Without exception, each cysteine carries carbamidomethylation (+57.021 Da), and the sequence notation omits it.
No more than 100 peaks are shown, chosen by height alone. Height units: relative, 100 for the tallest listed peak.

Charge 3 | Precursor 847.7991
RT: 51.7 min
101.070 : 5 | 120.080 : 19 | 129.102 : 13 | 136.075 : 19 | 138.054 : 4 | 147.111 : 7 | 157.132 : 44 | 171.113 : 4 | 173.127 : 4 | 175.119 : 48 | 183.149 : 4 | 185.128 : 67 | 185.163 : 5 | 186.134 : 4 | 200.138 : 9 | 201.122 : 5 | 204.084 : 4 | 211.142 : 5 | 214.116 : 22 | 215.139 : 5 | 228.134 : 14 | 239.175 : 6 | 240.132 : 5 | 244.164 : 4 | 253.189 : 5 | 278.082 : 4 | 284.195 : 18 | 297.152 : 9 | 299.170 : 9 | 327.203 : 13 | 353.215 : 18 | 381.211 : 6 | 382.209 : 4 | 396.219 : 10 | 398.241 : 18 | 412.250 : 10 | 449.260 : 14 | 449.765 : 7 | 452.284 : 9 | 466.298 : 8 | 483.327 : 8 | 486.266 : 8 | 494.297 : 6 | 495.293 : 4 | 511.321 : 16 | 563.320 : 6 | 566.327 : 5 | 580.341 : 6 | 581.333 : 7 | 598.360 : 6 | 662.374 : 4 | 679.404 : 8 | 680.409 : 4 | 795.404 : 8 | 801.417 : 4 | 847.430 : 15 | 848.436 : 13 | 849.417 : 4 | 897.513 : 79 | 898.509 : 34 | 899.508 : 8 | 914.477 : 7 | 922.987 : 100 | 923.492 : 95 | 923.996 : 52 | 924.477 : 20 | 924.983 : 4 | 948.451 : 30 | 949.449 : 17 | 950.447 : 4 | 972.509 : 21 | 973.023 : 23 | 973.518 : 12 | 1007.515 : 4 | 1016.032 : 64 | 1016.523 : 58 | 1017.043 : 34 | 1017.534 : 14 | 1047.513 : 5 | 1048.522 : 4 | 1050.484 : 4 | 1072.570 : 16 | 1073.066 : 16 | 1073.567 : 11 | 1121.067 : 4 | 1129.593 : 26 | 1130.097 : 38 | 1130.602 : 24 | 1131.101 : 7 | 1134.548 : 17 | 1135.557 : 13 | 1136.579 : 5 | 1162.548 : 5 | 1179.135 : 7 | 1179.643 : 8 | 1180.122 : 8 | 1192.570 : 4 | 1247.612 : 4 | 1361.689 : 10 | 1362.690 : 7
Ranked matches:
1. ALVNLSVPFSFRPTDPSVKPVDR (90%)
Modifications: none | Monoisotopic mass: 2540.3751 Da | Precursor error: +0.1 ppm | Intensity explained: 66% | Bond coverage: 9 of 22 | Measured neutral mass: 2540.375 Da | Residues the ladder does not order: A1-L2, P8-D15, P16-K19, P20-D22
Fragment matches: 120.08 imm F, 157.13 a2, 173.13 LS-CO internal, 175.12 y1, 185.13 b2, 186.13 b2 isotope, 200.14 NL-CO internal, 201.12 LS internal, 214.12 VN internal, 228.13 NL internal, 284.20 b3, 299.17 y5-NH3++, 327.20 LVN internal, 381.21 b4-NH3, 398.24 b4, 449.26 y8++, 449.77 y8++ isotope, 483.33 a5, 486.27 y4, 494.30 b5-NH3, 511.32 b5, 580.34 b6-H2O, 581.33 b6-NH3, 598.36 b6, 679.40 b7-H2O, 680.41 b7-H2O isotope, 897.51 y8, 898.51 y8 isotope, 899.51 y8 2nd isotope, 914.48 y16-NH3++, 922.99 y16++, 923.49 y16++ isotope, 924.00 y16++ 2nd isotope, 972.51 y17++, 1007.52 y18-NH3++, 1016.03 y18++, 1072.57 y19++, 1073.07 y19++ isotope, 1073.57 y19++ 2nd isotope, 1121.07 y20-NH3++, 1129.59 y20++, 1130.10 y20++ isotope, 1130.60 y20++ 2nd isotope, 1131.10 y20++ 3rd isotope, 1179.14 y21++, 1179.64 y21++ isotope

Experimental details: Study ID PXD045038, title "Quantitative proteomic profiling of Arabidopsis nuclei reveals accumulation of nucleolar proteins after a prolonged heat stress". Species of origin: Arabidopsis thaliana. Sample conditions: strain: Col-0; material: seedling nuclei; time: 15-day-old seedlings; medium: MS medium with 1% sucrose; extract: nuclear protein extract. The enzyme used for digestion was trypsin. Source instrument: Q Exactive Plus.